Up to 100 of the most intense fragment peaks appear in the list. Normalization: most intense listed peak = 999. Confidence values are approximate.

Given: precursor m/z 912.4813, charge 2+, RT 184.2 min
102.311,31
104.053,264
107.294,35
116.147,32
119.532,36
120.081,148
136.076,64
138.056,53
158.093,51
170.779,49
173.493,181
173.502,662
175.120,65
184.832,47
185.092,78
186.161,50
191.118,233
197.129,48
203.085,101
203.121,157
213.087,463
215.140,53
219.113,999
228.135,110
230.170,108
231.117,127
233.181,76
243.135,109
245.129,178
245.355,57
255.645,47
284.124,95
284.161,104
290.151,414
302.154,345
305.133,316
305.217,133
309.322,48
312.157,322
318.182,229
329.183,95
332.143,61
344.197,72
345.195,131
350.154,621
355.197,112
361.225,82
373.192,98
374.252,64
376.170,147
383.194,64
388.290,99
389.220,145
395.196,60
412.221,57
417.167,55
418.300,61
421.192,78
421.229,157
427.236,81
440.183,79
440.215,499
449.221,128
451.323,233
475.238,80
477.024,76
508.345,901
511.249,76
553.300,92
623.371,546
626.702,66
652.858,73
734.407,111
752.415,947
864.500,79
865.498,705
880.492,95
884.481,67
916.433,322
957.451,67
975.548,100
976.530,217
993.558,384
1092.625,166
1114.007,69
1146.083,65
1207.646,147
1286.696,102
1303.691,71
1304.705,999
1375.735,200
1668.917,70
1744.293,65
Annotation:
451.323 → y1
508.345 → y2
623.371 → y3
752.415 → y4
865.498 → y5
993.558 → y6
1092.625 → y7
1207.646 → y8
1304.705 → y9
652.858 → y9++
1375.735 → y10
219.113 → b2
350.154 → b3
449.221 → b4
734.407 → y4-H2O
975.548 → y6-H2O
976.530 → y6-NH3
1286.696 → y9-H2O
332.143 → b3-H2O
191.118 → a2
421.229 → a4
185.092 → int. PD-CO
203.085 → int. AM
203.121 → int. MV-CO
213.087 → int. PD
215.140 → int. IE-CO
228.135 → int. VQ
231.117 → int. MV
243.135 → int. IE
284.124 → int. APD
302.154 → int. AMV
312.157 → int. PDV
373.192 → int. AMVA
383.194 → int. VAPD
440.215 → int. PDVQ
553.300 → int. PDVQI
104.053 → Imm-M
120.081 → Imm-F
305.217 → intact tag
Best match: FAMVAPDVQIEDGK[TMTpro] (near certain, 99%)
Modifications: a TMTpro tag on K14
Formula: C75[13C]7H131N17[15N]2O25S
Precursor error: +1.1 ppm
Matched intensity: 67%
Cleavages seen: 12 of 13
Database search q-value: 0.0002
From protein: SUMO-activating enzyme subunit 2 (Uba2, Q9Z1F9)
Observed mass: 1822.948 Da
Residues whose order the peaks leave open: F1-A2

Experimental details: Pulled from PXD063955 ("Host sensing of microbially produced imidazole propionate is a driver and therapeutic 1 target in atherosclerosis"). The sample was prepared from Mus musculus. Peptides were generated by digestion with trypsin. The spectra come from Orbitrap Fusion, and fragmentation was by HCD.